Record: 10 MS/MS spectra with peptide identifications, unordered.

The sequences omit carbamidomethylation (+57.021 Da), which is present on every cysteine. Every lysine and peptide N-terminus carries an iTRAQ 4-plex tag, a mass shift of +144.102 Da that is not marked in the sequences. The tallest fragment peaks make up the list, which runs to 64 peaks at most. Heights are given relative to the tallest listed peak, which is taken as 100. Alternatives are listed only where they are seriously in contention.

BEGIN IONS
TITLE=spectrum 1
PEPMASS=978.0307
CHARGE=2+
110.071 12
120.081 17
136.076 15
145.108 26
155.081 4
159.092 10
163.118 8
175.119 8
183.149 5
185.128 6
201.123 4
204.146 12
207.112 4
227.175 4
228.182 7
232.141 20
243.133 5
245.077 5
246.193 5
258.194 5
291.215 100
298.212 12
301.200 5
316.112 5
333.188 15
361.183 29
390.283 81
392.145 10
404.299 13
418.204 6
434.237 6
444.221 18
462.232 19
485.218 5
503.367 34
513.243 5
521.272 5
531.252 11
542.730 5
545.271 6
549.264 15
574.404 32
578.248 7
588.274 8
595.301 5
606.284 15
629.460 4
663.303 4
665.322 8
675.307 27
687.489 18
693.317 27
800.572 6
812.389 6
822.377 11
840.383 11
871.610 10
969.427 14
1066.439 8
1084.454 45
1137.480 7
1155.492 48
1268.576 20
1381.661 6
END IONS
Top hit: SETSGSFEDALLAIVK
How sure: confident
Matched peaks: 291.215 -> y1, 390.283 -> y2, 1155.492 -> b10, 1084.454 -> b9, 503.367 -> y3, 574.404 -> y4, 361.183 -> b2, 693.317 -> b6, 675.307 -> b6-H2O, 145.108 -> whole tag, 1268.576 -> b11, 232.141 -> b1, 462.232 -> b3, 444.221 -> b3-H2O, 687.489 -> y5, 120.081 -> imm(F), 549.264 -> b4, 606.284 -> b5, 333.188 -> a2, 969.427 -> b8, 298.212 -> int. ALL, 204.146 -> a1, 822.377 -> b7-H2O, 531.252 -> b4-H2O, 840.383 -> b7, 871.610 -> y7, 392.145 -> int. FED, 588.274 -> b5-H2O, 665.322 -> a6, 1066.439 -> b9-H2O, 1137.480 -> b10-H2O, 800.572 -> y6, 185.128 -> int. AL, 812.389 -> a7, 1381.661 -> b12, 434.237 -> a3, 245.077 -> int. ED, 521.272 -> a4, 316.112 -> int. EDA, 227.175 -> int. LL

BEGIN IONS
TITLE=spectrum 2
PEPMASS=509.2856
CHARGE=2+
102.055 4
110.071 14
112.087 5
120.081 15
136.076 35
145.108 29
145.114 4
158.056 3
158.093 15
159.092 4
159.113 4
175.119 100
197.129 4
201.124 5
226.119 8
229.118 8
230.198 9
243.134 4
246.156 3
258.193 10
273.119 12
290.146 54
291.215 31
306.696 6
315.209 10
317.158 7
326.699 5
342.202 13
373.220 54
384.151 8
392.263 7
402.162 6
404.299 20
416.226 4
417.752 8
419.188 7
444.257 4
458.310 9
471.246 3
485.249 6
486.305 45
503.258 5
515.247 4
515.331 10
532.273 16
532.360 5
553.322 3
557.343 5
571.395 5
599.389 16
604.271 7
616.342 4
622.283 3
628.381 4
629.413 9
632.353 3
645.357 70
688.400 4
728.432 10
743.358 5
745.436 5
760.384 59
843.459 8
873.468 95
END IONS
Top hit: LDLLEDR
How sure: confident
Matched peaks: 175.119 -> y1, 645.357 -> y5, 760.384 -> y6, 373.220 -> b2, 290.146 -> y2, 486.305 -> b3, 145.108 -> whole tag, 599.389 -> b4, 532.273 -> y4, 158.093 -> y1-NH3, 342.202 -> int. DLL, 273.119 -> y2-NH3, 258.193 -> b1, 728.432 -> b5, 230.198 -> a1, 458.310 -> a3, 843.459 -> b6, 229.118 -> int. DL, 419.188 -> y3, 402.162 -> y3-NH3, 112.087 -> imm(R-NH3), 201.124 -> int. DL-CO, 743.358 -> y6-NH3, 571.395 -> a4, 515.247 -> y4-NH3, 243.134 -> int. LE, 102.055 -> imm(E), 471.246 -> int. DLLE

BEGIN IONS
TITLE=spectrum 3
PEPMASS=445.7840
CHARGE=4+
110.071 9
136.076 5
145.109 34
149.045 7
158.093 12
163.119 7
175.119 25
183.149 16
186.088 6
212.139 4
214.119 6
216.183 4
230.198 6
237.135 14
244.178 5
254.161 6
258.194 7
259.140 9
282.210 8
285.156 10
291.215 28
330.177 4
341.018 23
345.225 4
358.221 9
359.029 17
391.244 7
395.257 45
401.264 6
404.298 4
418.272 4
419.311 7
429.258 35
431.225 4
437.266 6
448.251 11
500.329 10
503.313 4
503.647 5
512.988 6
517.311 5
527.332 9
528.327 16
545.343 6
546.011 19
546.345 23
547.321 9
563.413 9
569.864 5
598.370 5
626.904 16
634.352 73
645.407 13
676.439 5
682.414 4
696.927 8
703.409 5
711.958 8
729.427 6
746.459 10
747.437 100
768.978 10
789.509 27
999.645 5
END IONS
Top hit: VNAVPRPIPEKK
How sure: confident
Matched peaks: 395.257 -> y4(2+), 429.258 -> b3, 145.109 -> whole tag, 291.215 -> y1, 789.509 -> y4, 626.904 -> y8(2+), 528.327 -> b4, 768.978 -> y11(2+), 285.156 -> int. NAV, 500.329 -> y6(2+), 563.413 -> y2, 358.221 -> b2, 282.210 -> y2(2+), 711.958 -> y10(2+), 391.244 -> b6(2+), 401.264 -> a3, 512.988 -> y11(3+), 676.439 -> y9(2+), 569.864 -> y7-NH3(2+), 999.645 -> y6, 244.178 -> b1, 216.183 -> a1, 418.272 -> y8(3+)

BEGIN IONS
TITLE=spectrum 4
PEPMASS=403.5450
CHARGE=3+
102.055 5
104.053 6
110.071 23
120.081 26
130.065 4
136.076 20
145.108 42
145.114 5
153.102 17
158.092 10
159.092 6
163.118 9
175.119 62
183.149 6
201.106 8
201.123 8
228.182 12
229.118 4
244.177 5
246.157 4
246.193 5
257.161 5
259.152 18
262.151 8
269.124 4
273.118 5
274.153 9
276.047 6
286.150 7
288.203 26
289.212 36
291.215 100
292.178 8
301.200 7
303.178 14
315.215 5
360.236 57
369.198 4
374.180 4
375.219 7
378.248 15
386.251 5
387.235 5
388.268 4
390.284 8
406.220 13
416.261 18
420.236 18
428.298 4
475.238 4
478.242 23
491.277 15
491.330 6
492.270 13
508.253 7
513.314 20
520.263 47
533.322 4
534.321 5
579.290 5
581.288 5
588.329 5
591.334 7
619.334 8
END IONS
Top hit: FEGMSPLQR
How sure: confident
Matched peaks: 175.119 -> y1, 145.108 -> whole tag, 120.081 -> imm(F), 478.242 -> b3, 513.314 -> y4, 416.261 -> y3, 303.178 -> y2, 158.092 -> y1-NH3, 292.178 -> b1, 286.150 -> y2-NH3, 104.053 -> imm(M), 102.055 -> imm(E), 257.161 -> y4(2+)

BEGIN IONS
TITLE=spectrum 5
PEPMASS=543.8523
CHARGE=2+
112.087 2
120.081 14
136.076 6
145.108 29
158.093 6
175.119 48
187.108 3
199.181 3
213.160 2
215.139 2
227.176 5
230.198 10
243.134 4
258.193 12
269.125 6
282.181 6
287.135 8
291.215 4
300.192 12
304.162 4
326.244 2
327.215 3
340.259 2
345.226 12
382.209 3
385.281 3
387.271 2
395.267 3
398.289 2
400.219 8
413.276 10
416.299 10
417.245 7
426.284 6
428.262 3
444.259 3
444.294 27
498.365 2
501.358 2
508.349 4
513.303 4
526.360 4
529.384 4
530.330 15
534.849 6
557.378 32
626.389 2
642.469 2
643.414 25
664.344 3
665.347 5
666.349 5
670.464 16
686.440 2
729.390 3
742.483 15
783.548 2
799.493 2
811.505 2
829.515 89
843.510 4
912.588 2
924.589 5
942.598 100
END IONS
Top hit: LSVLLLER
How sure: confident
Matched peaks: 829.515 -> y7, 175.119 -> y1, 557.378 -> b4, 145.108 -> whole tag, 444.294 -> b3, 643.414 -> y5, 670.464 -> b5, 530.330 -> y4, 742.483 -> y6, 345.226 -> b2, 300.192 -> int. SVL, 258.193 -> b1, 413.276 -> int. SVLL, 230.198 -> a1, 416.299 -> a3, 400.219 -> y3-NH3, 287.135 -> y2-NH3, 417.245 -> y3, 426.284 -> b3-H2O, 158.093 -> y1-NH3, 534.849 -> precursor-H2O(2+), 282.181 -> int. SVL-H2O, 227.176 -> int. LL, 243.134 -> int. LE, 513.303 -> y4-NH3, 529.384 -> a4, 304.162 -> y2, 327.215 -> b2-H2O, 199.181 -> int. LL-CO, 187.108 -> int. SV, 783.548 -> b6, 811.505 -> y7-H2O, 912.588 -> b7, 112.087 -> imm(R-NH3), 215.139 -> int. LE-CO, 326.244 -> int. VLL, 626.389 -> y5-NH3, 642.469 -> a5, 213.160 -> int. VL, 340.259 -> int. LLL

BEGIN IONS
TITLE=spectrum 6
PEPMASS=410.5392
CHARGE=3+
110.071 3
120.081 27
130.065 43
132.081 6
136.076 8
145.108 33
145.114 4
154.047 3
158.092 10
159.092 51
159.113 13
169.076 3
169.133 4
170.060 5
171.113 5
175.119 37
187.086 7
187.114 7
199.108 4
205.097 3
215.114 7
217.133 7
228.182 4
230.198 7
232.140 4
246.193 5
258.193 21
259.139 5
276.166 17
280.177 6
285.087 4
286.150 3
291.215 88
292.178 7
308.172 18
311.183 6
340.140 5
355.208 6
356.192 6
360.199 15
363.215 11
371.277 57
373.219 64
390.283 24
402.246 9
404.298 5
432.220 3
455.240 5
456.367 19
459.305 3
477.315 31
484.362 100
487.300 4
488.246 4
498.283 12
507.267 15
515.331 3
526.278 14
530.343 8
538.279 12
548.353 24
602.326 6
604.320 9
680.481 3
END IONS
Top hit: YFTWDPTR
How sure: confident
Matched peaks: 373.219 -> y3, 159.092 -> imm(W), 175.119 -> y1, 145.108 -> whole tag, 120.081 -> imm(F), 308.172 -> b1, 276.166 -> y2, 538.279 -> b3-H2O, 158.092 -> y1-NH3, 136.076 -> imm(Y), 187.114 -> y3(2+), 280.177 -> a1, 355.208 -> y3-H2O, 356.192 -> y3-NH3, 259.139 -> y2-NH3, 455.240 -> b2, 488.246 -> y4

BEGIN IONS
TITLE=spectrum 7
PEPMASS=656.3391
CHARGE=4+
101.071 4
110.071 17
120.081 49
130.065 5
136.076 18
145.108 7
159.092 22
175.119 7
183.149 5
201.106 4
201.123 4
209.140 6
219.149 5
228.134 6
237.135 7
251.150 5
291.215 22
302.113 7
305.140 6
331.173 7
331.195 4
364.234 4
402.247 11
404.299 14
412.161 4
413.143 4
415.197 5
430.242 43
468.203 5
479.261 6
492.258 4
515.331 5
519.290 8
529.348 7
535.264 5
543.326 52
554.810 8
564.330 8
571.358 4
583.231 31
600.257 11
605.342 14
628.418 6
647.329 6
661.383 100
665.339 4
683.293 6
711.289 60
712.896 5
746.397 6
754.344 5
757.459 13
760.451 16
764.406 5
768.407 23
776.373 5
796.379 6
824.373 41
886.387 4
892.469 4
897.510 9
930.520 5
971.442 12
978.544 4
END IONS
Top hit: CYDQLFVQWDLLHVPCLK
How sure: confident
Matched peaks: 661.383 -> y4, 711.289 -> b4, 120.081 -> imm(F), 824.373 -> b5, 583.231 -> b3, 768.407 -> y11-NH3(2+), 291.215 -> y1, 159.092 -> imm(W), 136.076 -> imm(Y), 110.071 -> imm(H), 760.451 -> y5, 404.299 -> y2, 971.442 -> b6, 897.510 -> y6, 564.330 -> y3, 145.108 -> whole tag, 302.113 -> int. WD, 237.135 -> int. HV, 305.140 -> b1, 796.379 -> a5, 209.140 -> int. HV-CO, 228.134 -> int. VQ, 479.261 -> int. DLLH, 683.293 -> a4, 251.150 -> int. LH, 468.203 -> b2, 712.896 -> y10(2+), 415.197 -> int. WDL, 101.071 -> imm(Q), 364.234 -> int. LLH, 331.195 -> y4(2+)

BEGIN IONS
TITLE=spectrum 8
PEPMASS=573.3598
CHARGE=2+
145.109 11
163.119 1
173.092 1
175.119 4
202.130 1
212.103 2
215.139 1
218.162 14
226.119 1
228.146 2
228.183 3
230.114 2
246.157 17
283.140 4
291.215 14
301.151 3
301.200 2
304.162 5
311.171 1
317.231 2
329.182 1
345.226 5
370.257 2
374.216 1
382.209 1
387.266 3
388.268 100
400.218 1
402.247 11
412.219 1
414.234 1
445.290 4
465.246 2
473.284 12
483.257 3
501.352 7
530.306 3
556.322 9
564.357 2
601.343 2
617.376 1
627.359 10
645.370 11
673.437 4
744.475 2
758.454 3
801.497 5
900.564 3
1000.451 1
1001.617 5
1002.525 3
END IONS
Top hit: TVGATALPK
How sure: confident
Matched peaks: 388.268 -> y2, 246.157 -> b1, 218.162 -> a1, 291.215 -> y1, 473.284 -> b4, 402.247 -> b3, 145.109 -> whole tag, 645.370 -> b6, 627.359 -> b6-H2O, 556.322 -> b5-H2O, 501.352 -> y3, 801.497 -> y7, 345.226 -> b2, 673.437 -> y5, 445.290 -> a4, 301.151 -> int. GATA, 758.454 -> b7, 900.564 -> y8, 317.231 -> a2, 370.257 -> y2-H2O, 564.357 -> precursor-H2O(2+), 230.114 -> int. GAT, 212.103 -> int. GAT-H2O, 744.475 -> y6, 617.376 -> a6, 329.182 -> int. VGAT, 173.092 -> int. AT

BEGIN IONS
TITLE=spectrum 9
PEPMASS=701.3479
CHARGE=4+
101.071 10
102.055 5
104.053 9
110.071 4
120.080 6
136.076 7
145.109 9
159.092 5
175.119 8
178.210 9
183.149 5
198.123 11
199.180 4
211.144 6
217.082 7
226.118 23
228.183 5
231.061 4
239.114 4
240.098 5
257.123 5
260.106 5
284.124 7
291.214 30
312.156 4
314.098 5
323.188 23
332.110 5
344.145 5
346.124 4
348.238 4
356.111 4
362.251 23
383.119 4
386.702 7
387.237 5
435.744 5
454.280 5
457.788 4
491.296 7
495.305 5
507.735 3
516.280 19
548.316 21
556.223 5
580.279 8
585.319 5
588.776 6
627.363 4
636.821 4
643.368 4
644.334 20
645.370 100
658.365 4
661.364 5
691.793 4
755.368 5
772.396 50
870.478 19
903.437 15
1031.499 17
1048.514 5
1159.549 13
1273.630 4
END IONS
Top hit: ELEQQMQQILDDTSEPQPGEAK
How sure: confident
Matched peaks: 645.370 -> y5, 772.396 -> b5, 291.214 -> y1, 323.188 -> y5(2+), 226.118 -> int. PQ, 362.251 -> y2, 548.316 -> y4, 644.334 -> b4, 870.478 -> y7, 516.280 -> b3, 1031.499 -> b7, 903.437 -> b6, 1159.549 -> b8, 198.123 -> int. PQ-CO, 101.071 -> imm(Q), 104.053 -> imm(M), 145.109 -> whole tag, 284.124 -> int. PGE, 217.082 -> int. DT, 491.296 -> y3, 387.237 -> b2, 332.110 -> int. DDT, 344.145 -> int. LDD, 257.123 -> int. QQ, 260.106 -> int. QM, 102.055 -> imm(E), 755.368 -> b5-NH3, 314.098 -> int. DDT-H2O, 435.744 -> y7(2+), 231.061 -> int. DD, 627.363 -> y5-H2O

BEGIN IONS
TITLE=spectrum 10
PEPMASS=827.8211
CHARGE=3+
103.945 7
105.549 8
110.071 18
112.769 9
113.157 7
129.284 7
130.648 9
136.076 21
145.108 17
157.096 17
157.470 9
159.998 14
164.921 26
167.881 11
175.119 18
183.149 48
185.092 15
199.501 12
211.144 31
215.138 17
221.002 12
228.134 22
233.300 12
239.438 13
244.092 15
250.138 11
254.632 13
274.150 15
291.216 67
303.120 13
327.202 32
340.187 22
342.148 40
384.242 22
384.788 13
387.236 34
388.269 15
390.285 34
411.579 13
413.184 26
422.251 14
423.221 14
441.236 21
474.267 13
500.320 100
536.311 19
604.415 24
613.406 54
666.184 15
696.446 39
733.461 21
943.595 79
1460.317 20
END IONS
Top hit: EILITAGGENVSPIPIETLVK
How sure: probable
Matched peaks: 500.320 -> b3, 943.595 -> y7, 291.216 -> y1, 613.406 -> b4, 696.446 -> b5-H2O, 390.285 -> y2, 387.236 -> b2, 604.415 -> y4, 340.187 -> int. PIE, 441.236 -> int. PIET, 733.461 -> y5, 145.108 -> whole tag, 244.092 -> int. GGE, 274.150 -> b1

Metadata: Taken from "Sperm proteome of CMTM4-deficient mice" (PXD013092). Taxonomy: Mus musculus. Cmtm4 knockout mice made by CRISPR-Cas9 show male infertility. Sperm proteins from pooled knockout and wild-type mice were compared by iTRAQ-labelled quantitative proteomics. Experimental condition: material: sperm; itraq mix: Cmtm4 knockout and wild type. Digested with trypsin. Measured on Q Exactive.